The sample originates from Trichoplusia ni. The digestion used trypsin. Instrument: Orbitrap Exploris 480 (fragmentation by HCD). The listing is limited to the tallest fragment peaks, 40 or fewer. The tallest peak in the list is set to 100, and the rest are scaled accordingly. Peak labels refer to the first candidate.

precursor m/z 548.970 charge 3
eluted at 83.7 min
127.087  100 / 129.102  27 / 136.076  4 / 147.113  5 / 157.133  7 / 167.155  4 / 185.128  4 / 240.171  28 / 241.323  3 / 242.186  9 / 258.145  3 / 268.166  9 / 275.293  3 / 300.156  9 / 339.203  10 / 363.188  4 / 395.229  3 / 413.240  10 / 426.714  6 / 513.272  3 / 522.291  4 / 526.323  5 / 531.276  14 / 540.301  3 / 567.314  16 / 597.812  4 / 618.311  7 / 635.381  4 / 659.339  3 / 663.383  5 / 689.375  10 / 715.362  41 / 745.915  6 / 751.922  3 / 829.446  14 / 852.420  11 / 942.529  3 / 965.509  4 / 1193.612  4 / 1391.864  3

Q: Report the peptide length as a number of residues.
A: Peptide length = 15 residues.

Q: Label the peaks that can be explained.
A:
* 127.087 = a1
* 129.102 = y1-H2O
* 147.113 = y1
* 157.133 = internal-LA-CO
* 185.128 = internal-LA
* 240.171 = a2
* 258.145 = y2-H2O
* 268.166 = b2
* 300.156 = internal-AID
* 339.203 = b3
* 363.188 = y3
* 413.240 = internal-LAID
* 426.714 = y8++
* 513.272 = y5-H2O
* 531.276 = y5
* 567.314 = b5
* 618.311 = y6
* 689.375 = y13++
* 715.362 = y7
* 745.915 = y14++
* 852.420 = y8
* 965.509 = y9
* 1193.612 = y11

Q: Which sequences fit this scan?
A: [+57.0215]-PLAIDLLHPSPASEK (highly likely, 85%); alternatively anything else (less likely, 15%)